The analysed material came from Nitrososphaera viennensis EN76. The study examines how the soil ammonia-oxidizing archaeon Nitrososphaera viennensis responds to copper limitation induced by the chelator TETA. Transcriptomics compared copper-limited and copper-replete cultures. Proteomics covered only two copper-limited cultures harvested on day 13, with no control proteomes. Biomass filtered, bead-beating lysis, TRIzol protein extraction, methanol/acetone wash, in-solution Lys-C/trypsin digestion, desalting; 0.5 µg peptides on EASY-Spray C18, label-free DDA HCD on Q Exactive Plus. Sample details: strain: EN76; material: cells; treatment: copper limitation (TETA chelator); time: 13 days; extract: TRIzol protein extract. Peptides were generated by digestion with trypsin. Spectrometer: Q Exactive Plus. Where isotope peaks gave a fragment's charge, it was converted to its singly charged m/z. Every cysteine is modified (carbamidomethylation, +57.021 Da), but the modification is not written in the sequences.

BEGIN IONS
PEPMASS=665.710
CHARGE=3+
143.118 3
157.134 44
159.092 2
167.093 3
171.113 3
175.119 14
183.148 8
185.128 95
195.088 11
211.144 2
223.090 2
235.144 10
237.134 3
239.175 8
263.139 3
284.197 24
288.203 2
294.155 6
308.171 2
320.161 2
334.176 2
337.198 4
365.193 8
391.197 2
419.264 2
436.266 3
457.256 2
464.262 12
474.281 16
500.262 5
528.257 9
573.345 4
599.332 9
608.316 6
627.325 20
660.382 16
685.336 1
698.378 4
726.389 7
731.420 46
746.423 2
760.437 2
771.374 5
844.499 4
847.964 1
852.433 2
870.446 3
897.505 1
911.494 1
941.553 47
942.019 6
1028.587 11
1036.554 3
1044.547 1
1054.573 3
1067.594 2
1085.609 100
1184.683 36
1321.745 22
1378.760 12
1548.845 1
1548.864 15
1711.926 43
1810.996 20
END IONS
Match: IAVYGLGHVGSPIASVWLR
Estimated confidence: almost certain, 99%
Modified residues: none
Formula: C94H147N25O23
Theoretical neutral mass: 1994.1102 Da
Share of listed intensity explained: 85%
Bond coverage: 17 of 18
Observed mass: 1994.108 Da
Residues the ladder does not order: I1-A2
Annotation: 175.119: y_1 +R, 288.203: y_2 +L, 474.281: y_3 +W, 573.345: y_4 +V, 660.382: y_5 +S, 731.420: y_6 +A, 844.499: y_7 +I, 941.553: y_8 +P, 1028.587: y_9 +S, 1085.609: y_10 +G, 1184.683: y_11 +V, 1321.745: y_12 +H, 1378.760: y_13 +G, 746.423: y_14^2+ +L, 1548.864: y_15 +G, 1711.926: y_16 +Y, 1810.996: y_17 +V, 185.128: b_2 +IA, 284.197: b_3 +V, 1054.573: b_11, 457.256: y_3-NH3, 1067.594: y_10-H2O, 1036.554: b_11-H2O, 157.134: a_2, 143.118: internal AV-CO, 167.093: internal GH-CO, 171.113: internal AV, 183.148: internal PI-CO, 195.088: internal GH, 211.144: internal PI, 235.144: internal VY-CO, 237.134: internal HV, 263.139: internal VY, 294.155: internal GHV, 308.171: internal LGH, 320.161: internal VYG, 334.176: internal AVY, 365.193: internal GLGH, 391.197: internal AVYG, 159.092: imm W